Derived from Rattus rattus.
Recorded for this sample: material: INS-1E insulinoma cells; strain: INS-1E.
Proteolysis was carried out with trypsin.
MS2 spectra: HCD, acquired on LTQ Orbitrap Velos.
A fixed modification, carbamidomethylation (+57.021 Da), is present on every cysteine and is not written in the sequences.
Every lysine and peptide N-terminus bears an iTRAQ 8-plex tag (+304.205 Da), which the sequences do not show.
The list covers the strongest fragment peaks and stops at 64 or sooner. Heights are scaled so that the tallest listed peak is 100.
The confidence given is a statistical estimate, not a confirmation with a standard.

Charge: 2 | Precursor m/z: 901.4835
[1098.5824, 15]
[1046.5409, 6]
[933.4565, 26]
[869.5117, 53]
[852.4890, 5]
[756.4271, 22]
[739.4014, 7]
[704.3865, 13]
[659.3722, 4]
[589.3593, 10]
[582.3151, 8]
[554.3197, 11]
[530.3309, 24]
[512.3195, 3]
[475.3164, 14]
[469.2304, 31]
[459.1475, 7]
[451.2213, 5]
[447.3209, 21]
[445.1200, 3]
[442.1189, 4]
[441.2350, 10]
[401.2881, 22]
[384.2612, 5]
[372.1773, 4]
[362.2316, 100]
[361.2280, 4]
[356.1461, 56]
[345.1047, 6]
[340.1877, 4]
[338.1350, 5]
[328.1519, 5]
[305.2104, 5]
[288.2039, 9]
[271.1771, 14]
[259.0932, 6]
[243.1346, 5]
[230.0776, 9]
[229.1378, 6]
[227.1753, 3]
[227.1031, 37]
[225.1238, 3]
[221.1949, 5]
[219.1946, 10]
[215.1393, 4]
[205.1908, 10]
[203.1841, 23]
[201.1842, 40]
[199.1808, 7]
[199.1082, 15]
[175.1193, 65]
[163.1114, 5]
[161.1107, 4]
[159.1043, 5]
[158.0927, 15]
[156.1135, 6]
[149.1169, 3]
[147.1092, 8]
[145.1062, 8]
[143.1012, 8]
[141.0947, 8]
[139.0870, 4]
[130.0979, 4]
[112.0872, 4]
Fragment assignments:
ion	m/z
y1 +R	175.1193
y2 +L	288.2039
y3 +L	401.2881
y4 +E	530.3309
y5 +E	659.3722
y6 +P	756.4271
y7 +L	869.5117
y10 +GGD	1098.5824
b1 +G	362.2316
b2 +I	475.3164
b3 +N	589.3593
b4 +D	704.3865
b7 +GGD	933.4565
b8 +L	1046.5409
y1-17	158.0927
y2-17	271.1771
y3-17	384.2612
y4-18	512.3195
y6-17	739.4014
y7-17	852.4890
a2	447.3209
int. PE-28	199.1082
int. LL-28	199.1808
int. EL-28	215.1393
int. EL-18	225.1238
int. PE	227.1031
int. LL	227.1753
int. ND	230.0776
int. EL	243.1346
int. EE	259.0932
int. PEE-18	338.1350
int. LPE	340.1877
int. DGGD	345.1047
int. PEE	356.1461
int. EEL	372.1773
int. LPEE	469.2304
int. PEELL	582.3151
imm. R-17	112.0872
tag ion	305.2104
Call: GINDGGDLPEELLR
Probability: 99%
Alternatives: n/a
Modifications: only the fixed ones | Chemical formula: C70[13C]7H128N21[15N]O27 | Bond coverage: 11 of 13 | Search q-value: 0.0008